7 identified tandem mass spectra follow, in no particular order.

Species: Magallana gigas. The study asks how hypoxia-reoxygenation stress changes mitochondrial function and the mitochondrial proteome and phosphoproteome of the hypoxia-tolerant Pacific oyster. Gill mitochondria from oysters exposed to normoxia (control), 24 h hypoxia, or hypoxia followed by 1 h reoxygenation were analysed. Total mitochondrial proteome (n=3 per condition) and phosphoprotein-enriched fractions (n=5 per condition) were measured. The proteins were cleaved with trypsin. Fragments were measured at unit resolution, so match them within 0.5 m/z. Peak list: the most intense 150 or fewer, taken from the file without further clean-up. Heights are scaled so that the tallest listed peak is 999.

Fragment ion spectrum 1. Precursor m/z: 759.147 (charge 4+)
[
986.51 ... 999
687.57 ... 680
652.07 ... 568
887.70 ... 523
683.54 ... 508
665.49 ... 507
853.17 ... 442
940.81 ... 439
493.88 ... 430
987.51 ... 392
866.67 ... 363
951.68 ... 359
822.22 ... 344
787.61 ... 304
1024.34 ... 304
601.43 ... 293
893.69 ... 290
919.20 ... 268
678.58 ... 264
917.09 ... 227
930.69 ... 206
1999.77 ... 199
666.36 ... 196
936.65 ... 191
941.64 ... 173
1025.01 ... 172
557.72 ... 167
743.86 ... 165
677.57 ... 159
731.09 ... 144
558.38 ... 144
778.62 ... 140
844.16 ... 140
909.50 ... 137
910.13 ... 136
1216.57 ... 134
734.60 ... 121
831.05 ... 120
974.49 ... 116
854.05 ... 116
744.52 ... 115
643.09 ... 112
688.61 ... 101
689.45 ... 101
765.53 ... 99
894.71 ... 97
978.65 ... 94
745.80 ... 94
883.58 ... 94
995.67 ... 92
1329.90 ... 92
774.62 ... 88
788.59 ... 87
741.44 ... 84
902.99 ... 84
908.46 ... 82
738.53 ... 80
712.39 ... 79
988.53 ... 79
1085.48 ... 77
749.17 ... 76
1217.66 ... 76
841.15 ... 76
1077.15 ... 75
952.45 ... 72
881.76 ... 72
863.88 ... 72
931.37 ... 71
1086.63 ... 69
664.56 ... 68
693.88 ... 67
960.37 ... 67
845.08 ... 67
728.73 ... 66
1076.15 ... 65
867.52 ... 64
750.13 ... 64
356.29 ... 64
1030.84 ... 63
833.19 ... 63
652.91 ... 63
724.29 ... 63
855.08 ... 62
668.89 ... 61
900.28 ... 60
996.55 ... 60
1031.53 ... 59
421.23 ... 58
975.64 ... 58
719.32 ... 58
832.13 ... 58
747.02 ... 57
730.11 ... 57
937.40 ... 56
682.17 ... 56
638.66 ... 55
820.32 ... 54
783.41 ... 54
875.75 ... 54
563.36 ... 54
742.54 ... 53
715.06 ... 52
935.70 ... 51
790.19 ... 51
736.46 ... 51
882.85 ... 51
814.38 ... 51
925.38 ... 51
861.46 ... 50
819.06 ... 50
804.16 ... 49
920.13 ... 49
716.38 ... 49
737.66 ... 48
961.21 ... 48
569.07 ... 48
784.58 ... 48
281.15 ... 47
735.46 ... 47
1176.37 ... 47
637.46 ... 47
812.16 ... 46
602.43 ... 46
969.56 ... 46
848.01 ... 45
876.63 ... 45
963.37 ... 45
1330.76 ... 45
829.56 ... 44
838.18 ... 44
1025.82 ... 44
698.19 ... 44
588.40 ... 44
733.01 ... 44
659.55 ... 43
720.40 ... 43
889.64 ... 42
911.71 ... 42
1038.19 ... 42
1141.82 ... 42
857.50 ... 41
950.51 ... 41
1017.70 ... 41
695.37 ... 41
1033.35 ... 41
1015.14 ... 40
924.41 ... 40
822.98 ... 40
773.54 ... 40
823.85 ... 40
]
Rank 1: LLEPIVSMSDMLMSLATSKPTVNEADLK
Est. probability: 99%
Lower-ranked matches: -
Modified residues: none
Order taken from the database: P4-V6, S7-M8, S9-D10, P20-K28
Peak annotations: 356.29 is b3, 493.88 is y9++, 557.72 is y10++, 601.43 is y11++, 652.07 is y12++, 665.49 is b6, 666.36 is b6 isotope, 687.57 is y13++, 731.09 is b13++, 743.86 is y14++, 765.53 is b14-H2O++, 774.62 is b14++, 778.62 is y15-H2O++, 787.61 is y15++, 822.22 is b15-H2O++, 831.05 is b15++, 844.16 is y16-H2O++, 853.17 is y16++, 866.67 is b16++, 883.58 is b8, 893.69 is y25+++, 909.50 is y17++, 917.09 is b17++, 936.65 is y26+++, 951.68 is b18-H2O++, 974.49 is y27+++, 986.51 is y9, 987.51 is y9 isotope, 1024.34 is b19++, 1076.15 is y20++, 1085.48 is b10, 1216.57 is b11, 1217.66 is b11 isotope, 1329.90 is b12 or b25++

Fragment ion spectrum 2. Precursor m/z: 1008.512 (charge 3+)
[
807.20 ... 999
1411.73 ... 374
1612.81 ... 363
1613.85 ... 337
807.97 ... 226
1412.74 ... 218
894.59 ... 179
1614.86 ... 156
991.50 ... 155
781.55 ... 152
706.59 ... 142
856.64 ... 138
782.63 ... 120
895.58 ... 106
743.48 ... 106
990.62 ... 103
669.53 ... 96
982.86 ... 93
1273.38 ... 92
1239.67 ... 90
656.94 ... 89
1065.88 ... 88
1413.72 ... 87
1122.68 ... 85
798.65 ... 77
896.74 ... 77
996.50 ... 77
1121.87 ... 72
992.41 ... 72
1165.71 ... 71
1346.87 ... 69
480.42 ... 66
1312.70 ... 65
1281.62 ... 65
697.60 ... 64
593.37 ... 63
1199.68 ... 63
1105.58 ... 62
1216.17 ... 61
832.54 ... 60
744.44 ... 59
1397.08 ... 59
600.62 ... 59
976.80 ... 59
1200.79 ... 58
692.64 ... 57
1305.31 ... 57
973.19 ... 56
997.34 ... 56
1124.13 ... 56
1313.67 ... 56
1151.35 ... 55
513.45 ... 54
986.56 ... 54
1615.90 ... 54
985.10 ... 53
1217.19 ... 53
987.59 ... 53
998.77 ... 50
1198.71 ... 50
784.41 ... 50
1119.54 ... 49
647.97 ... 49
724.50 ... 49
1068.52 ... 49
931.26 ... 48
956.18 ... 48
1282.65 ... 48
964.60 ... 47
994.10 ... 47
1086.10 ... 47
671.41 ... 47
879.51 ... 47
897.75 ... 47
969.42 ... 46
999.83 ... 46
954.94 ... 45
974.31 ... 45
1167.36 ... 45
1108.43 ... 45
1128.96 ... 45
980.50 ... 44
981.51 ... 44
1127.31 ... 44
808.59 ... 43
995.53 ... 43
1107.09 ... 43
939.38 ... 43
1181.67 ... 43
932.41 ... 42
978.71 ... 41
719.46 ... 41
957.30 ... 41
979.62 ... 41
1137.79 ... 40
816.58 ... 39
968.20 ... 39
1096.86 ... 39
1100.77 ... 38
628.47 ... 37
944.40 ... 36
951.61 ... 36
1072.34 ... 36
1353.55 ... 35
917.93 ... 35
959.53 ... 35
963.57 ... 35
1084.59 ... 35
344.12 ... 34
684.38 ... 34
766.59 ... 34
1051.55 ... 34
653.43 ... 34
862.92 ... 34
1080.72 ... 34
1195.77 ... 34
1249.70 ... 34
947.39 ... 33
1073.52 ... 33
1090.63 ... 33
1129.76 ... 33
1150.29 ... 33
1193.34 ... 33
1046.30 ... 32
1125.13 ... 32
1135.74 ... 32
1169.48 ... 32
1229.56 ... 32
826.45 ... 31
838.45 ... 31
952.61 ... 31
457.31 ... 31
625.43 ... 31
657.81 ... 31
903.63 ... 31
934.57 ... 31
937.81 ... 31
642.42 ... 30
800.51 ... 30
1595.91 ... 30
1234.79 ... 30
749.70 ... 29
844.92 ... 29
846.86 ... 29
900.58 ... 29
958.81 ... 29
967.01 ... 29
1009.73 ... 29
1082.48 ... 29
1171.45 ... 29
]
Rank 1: TEGKPTEPMDILVPSFC[Carbamidomethyl]NIIGMLFTGR
Est. probability: 90%
Lower-ranked matches: -
Modified residues: carbamidomethylation on C17
Order taken from the database: T1-P5, T6-E7, P8-I11, P14-S15, F16-I19, F24-R27
Peak annotations: 480.42 is y4, 513.45 is b5, 593.37 is y5, 656.94 is b12++, 706.59 is b13++, 724.50 is y6, 743.48 is b7, 744.44 is b7 isotope, 781.55 is y7, 807.20 is y14++, 856.64 is y15++, 894.59 is y8, 895.58 is y8 isotope, 990.62 is y9-NH3, 1065.88 is b19++, 1199.68 is b11, 1200.79 is b11 isotope, 1312.70 is b12, 1313.67 is b12 isotope, 1411.73 is b13, 1412.74 is b13 isotope, 1595.91 is b15, 1612.81 is y14, 1613.85 is y14 isotope

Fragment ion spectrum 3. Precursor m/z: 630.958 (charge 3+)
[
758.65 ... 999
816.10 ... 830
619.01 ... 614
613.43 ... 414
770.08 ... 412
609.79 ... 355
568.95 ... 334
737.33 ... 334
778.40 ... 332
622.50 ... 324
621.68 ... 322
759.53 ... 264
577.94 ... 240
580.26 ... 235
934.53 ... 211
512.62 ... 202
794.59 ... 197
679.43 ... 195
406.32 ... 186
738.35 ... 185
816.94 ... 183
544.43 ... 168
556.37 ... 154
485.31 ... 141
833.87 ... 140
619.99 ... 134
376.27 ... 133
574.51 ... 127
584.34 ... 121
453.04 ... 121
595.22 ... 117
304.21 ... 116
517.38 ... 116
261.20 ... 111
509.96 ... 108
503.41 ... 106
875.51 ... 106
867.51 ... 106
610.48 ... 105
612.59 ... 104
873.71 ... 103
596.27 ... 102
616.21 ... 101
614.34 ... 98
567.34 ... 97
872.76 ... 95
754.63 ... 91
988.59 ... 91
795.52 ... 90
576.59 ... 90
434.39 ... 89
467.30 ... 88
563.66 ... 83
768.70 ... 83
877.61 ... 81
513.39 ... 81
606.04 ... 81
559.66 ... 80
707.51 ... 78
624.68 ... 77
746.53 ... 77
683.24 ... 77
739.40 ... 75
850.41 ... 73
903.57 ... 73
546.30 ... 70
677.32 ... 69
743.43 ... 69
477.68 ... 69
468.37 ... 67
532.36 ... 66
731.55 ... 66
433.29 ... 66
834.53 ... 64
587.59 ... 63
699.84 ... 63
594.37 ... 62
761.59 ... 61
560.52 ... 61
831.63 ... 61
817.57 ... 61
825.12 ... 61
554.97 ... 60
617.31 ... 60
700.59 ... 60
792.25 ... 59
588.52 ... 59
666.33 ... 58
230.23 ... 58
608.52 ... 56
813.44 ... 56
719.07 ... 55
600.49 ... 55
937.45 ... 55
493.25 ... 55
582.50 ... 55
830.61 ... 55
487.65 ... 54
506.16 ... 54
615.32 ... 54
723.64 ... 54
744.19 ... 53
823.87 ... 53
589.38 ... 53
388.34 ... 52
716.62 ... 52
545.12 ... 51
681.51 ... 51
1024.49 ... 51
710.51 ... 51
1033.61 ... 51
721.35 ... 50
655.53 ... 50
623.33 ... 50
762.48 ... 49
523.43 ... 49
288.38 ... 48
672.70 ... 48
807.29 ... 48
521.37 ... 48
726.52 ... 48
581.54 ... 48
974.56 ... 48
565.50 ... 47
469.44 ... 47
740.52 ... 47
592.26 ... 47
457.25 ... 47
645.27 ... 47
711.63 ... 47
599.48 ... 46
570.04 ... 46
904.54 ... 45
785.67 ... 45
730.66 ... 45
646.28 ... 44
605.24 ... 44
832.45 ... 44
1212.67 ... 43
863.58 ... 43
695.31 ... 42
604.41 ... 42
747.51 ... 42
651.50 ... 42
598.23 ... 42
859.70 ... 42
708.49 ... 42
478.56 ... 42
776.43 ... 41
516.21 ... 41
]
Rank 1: FHPLSDGLSSLDESSGDK
Est. probability: 90%
Lower-ranked matches: -
Modified residues: none
Order taken from the database: H2-G7, S15-K18
Peak annotations: 406.32 is y4, 434.39 is b8++, 493.25 is y5, 512.62 is b10-H2O++ or y10++, 568.95 is b11-H2O++ or y11++, 577.94 is b11++, 622.50 is y6, 623.33 is y6 isotope, 679.43 is b6-H2O, 737.33 is y7, 738.35 is y7 isotope, 754.63 is b7, 850.41 is y8, 867.51 is b8, 872.76 is y17++, 937.45 is y9, 1024.49 is y10

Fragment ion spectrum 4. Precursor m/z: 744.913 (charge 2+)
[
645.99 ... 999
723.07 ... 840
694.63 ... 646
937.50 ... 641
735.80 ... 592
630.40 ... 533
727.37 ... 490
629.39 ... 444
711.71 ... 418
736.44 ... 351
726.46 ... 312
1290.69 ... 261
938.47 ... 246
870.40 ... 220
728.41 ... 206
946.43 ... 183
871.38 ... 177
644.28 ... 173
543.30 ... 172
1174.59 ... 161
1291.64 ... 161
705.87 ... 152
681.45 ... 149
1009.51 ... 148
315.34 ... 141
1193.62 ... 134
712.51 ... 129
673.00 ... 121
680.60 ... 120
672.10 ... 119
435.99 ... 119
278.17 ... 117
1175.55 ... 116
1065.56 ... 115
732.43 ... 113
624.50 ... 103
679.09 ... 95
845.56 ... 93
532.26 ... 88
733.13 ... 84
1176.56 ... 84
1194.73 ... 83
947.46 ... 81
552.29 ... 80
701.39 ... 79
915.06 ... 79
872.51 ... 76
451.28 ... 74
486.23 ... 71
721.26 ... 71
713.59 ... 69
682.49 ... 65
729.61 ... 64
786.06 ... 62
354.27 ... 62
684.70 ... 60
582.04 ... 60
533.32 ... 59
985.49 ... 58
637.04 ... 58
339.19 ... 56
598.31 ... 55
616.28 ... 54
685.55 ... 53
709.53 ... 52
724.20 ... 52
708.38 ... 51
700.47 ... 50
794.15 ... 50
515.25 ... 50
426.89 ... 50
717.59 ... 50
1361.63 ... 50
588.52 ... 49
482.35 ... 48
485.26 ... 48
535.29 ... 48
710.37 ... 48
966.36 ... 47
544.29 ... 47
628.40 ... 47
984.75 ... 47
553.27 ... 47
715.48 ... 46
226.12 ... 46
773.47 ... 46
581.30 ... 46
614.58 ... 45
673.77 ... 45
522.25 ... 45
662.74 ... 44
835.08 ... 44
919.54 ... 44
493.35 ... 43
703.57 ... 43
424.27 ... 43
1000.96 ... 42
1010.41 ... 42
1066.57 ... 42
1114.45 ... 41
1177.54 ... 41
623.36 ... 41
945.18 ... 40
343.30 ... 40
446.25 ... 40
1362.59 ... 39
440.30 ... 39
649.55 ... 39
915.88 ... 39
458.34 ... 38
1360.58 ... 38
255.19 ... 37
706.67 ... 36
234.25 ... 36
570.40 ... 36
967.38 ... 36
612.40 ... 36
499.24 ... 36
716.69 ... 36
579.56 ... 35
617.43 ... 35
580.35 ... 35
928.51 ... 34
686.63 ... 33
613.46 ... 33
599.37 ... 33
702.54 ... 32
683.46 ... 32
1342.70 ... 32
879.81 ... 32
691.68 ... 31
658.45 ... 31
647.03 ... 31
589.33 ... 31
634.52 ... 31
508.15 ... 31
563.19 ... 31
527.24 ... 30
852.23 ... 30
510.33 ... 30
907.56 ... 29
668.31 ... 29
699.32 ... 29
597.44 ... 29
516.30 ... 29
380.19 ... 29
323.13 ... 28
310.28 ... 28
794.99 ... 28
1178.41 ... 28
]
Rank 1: TPPQKPSPLPMPAK
Est. probability: 99%
Lower-ranked matches: -
Modified residues: none
Order taken from the database: P6-L9, P12-A13
Peak annotations: 278.17 is b3-H2O, 315.34 is y3, 424.27 is b4, 446.25 is y4, 535.29 is b5-NH3, 543.30 is y5, 544.29 is y5 isotope, 552.29 is b5, 645.99 is y12++, 694.63 is y13++, 735.80 is precursor-H2O++, 928.51 is b9-H2O, 937.50 is y9, 938.47 is y9 isotope, 946.43 is b9, 947.46 is b9 isotope, 1065.56 is y10, 1066.57 is y10 isotope, 1174.59 is b11, 1175.55 is b11 isotope, 1193.62 is y11, 1194.73 is y11 isotope, 1290.69 is y12, 1291.64 is y12 isotope, 1342.70 is b13

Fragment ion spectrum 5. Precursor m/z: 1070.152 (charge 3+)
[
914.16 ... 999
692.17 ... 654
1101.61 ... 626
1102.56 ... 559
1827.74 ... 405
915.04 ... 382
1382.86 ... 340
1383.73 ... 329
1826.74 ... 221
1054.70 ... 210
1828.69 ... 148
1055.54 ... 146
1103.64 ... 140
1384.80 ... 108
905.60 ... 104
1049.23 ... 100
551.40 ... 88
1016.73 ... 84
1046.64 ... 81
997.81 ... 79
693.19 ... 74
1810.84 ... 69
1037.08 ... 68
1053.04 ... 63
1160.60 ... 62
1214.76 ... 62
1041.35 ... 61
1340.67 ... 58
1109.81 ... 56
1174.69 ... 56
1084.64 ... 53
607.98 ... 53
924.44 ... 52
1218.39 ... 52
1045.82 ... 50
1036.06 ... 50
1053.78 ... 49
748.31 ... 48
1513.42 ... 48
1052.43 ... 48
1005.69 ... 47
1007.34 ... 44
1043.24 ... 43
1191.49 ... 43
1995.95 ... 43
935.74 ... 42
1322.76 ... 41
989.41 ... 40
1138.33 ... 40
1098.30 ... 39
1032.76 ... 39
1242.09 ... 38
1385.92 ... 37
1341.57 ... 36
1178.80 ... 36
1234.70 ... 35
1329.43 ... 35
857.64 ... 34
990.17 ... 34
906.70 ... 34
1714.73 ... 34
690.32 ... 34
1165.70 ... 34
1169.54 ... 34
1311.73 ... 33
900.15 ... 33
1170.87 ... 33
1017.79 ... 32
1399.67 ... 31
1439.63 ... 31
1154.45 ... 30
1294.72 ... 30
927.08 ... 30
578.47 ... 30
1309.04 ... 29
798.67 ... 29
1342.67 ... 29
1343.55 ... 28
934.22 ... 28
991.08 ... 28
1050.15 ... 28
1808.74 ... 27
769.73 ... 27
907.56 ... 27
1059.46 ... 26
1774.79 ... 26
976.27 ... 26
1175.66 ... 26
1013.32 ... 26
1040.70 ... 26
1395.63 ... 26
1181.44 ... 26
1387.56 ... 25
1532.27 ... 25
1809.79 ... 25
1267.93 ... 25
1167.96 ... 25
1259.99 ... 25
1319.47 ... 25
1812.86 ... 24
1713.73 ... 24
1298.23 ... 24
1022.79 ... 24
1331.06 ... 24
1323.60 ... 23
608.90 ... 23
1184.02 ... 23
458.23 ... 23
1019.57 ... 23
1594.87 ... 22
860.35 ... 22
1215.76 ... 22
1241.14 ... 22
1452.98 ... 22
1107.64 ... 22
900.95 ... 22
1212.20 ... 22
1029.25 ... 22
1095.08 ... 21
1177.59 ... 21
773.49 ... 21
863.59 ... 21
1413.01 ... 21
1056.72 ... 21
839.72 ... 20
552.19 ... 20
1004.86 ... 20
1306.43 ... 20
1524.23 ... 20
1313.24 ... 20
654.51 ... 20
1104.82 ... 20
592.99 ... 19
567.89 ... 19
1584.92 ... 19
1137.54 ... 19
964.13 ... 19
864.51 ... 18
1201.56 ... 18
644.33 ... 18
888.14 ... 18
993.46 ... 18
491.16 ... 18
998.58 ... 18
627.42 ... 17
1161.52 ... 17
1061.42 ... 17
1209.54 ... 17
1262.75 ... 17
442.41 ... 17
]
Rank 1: TGGSSNADDEDQYGDSNIPAIPAQDLTDTIK
Est. probability: 90%
Lower-ranked matches: -
Modified residues: none
Order taken from the database: T1-E10, G14-N17, P19-A20, P22-K31
Peak annotations: 551.40 is y10++, 692.17 is y13++, 914.16 is b18++, 934.22 is b10, 1016.73 is y19++, 1049.23 is b11, 1050.15 is b11 isotope, 1054.70 is b21++, 1101.61 is y10, 1177.59 is b12, 1214.76 is y11, 1215.76 is y11 isotope, 1340.67 is b13, 1341.57 is b13 isotope, 1382.86 is y13, 1383.73 is y13 isotope, 1713.73 is b17, 1826.74 is b18

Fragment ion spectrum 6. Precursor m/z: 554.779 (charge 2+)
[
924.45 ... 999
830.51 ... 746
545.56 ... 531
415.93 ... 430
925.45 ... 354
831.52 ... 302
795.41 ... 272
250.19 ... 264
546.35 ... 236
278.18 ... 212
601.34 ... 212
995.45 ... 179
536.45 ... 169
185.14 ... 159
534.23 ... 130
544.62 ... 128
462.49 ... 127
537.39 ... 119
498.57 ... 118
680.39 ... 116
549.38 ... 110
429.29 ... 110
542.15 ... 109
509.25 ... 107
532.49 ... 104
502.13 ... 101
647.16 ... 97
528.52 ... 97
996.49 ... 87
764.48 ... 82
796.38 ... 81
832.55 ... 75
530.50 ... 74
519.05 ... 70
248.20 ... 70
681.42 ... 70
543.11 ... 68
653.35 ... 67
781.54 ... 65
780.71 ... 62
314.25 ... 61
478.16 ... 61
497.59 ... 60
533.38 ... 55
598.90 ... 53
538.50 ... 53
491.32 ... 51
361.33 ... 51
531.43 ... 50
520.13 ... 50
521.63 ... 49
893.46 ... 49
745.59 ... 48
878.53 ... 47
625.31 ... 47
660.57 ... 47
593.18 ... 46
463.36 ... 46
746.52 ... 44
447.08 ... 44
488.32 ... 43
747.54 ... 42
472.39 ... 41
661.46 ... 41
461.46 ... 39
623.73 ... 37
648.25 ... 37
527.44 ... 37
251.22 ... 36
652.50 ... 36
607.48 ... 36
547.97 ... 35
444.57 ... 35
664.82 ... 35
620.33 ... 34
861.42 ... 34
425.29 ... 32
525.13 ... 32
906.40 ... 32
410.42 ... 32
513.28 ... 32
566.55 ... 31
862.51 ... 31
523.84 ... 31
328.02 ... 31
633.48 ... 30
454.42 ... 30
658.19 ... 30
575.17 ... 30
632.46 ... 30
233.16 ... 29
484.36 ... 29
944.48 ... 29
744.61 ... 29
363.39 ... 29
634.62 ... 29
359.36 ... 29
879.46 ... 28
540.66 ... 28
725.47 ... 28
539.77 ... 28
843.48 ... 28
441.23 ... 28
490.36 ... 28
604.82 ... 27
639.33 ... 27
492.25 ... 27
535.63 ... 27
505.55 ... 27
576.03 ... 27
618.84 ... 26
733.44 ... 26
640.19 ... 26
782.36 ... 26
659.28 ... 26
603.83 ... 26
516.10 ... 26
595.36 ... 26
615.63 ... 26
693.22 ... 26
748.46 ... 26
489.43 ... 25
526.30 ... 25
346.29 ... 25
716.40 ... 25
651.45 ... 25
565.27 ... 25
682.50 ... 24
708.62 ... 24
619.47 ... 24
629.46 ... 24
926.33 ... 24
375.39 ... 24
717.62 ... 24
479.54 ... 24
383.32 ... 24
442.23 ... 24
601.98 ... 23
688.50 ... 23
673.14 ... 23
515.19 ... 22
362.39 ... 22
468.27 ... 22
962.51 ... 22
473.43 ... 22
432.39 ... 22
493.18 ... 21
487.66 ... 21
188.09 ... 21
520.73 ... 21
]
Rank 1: IAEDMSTITK
Est. probability: 99%
Lower-ranked matches: -
Modified residues: none
Order taken from the database: none
Peak annotations: 185.14 is b2, 248.20 is y2, 314.25 is b3, 361.33 is y3, 429.29 is b4, 498.57 is y9++, 545.56 is precursor-H2O++, 549.38 is y5, 647.16 is b6, 648.25 is b6 isotope, 680.39 is y6, 795.41 is y7, 796.38 is y7 isotope, 861.42 is b8, 906.40 is y8-H2O, 924.45 is y8, 925.45 is y8 isotope, 944.48 is b9-H2O, 962.51 is b9, 995.45 is y9, 996.49 is y9 isotope

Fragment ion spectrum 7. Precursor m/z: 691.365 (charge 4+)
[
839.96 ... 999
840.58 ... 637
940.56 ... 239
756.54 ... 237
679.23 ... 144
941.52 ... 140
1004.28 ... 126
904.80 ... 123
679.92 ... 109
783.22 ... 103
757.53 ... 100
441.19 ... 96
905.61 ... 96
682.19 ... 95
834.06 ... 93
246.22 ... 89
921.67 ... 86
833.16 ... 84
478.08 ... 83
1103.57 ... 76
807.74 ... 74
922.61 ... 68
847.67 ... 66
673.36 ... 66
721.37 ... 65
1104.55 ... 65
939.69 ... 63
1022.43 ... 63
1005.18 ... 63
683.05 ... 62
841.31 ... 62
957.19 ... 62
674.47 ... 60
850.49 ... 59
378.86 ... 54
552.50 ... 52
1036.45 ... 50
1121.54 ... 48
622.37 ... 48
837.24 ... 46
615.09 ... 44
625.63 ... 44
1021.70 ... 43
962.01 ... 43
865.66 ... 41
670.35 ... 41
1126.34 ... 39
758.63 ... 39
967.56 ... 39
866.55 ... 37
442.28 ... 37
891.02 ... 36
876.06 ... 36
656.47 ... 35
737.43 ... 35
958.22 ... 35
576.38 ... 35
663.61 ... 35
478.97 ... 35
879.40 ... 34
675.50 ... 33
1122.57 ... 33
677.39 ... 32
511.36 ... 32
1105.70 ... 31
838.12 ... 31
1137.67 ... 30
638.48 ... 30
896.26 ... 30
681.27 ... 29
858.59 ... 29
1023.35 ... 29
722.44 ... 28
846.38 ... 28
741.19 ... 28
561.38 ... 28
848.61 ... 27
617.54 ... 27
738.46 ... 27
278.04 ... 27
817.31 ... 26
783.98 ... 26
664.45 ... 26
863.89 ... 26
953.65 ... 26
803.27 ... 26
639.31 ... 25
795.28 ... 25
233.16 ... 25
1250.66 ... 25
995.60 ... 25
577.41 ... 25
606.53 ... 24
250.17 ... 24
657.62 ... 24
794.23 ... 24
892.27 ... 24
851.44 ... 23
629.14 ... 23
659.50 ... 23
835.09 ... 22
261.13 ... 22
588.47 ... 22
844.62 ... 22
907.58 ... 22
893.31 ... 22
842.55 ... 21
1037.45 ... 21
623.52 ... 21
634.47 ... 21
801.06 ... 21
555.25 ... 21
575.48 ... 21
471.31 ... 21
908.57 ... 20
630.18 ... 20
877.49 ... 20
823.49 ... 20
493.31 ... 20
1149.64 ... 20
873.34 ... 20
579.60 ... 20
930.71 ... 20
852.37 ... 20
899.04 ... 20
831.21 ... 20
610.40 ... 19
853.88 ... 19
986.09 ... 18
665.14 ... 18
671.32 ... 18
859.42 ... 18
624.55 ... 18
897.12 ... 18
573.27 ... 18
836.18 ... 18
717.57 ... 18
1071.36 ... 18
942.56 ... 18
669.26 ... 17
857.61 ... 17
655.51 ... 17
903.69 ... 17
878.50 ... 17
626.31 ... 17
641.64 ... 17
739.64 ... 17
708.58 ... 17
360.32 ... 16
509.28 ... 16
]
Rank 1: HELELVEADLTKPESWEPAVKDVK
Est. probability: 99%
Lower-ranked matches: -
Modified residues: none
Order taken from the database: H1-E2, L3-L5, A8-D9, L10-T11, K12-E17, V20-D22, V23-K24
Peak annotations: 246.22 is y2, 588.47 is y5, 622.37 is b5, 623.52 is b5 isotope, 659.50 is y6, 721.37 is b6, 722.44 is b6 isotope, 756.54 is y7, 757.53 is y7 isotope, 833.16 is y22+++, 839.96 is b22+++, 850.49 is b7, 851.44 is b7 isotope, 921.67 is y16++ or b8, 1004.28 is b17++, 1036.45 is b9, 1037.45 is b9 isotope, 1250.66 is b11